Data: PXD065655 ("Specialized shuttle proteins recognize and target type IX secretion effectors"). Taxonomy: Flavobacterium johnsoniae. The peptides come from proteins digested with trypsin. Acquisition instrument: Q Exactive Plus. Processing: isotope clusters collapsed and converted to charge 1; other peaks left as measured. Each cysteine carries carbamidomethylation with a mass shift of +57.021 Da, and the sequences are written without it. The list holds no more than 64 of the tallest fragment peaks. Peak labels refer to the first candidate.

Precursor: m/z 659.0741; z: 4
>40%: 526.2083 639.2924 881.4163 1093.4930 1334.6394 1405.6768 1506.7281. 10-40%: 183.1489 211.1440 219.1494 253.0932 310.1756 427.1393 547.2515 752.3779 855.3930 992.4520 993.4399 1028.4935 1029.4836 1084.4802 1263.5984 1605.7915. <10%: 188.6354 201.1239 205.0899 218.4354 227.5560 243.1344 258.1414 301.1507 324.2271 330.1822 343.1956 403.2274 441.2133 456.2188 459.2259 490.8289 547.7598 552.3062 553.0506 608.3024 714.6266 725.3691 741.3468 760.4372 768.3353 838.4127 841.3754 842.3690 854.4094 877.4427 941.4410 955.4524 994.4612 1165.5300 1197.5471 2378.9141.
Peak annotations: -
Match: no reliable match
Observed mass: 2632.267 Da